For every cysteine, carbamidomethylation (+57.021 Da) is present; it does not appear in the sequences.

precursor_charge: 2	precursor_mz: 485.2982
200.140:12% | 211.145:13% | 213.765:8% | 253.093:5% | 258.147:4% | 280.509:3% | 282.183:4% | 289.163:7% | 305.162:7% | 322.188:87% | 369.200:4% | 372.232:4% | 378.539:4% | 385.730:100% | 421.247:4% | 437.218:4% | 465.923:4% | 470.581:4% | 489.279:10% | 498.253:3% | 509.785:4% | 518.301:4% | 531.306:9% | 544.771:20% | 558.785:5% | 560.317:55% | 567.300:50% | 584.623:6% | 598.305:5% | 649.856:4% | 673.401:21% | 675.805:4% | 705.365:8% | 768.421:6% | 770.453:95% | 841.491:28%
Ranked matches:
  KAPLAK[+72.0211]GGR (confidence 75%)
  anything else (confidence 25%)
Peaks accounted for: y3 +GGR (289.163), y4 +K[+72.0211] (489.279), y5 +A (560.317), y6 +L (673.401), y7 +P (770.453), y7 2+ (385.730), y8 +A (841.491), y8 2+ (421.247), b2 +KA (200.140), internal PL (211.145), internal K[+72.0211]G (258.147), internal APL (282.183)

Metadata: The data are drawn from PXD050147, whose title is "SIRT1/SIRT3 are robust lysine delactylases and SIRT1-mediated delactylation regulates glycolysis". Organism of origin: Homo sapiens. Sample conditions: strain: HepG2; material: cells; health: hepatoblastoma; genotype: wild type; extract: lysine lactylation peptide enrichment (pan anti-Kla). The digestion used trypsin. Acquisition: HCD on Q Exactive HF.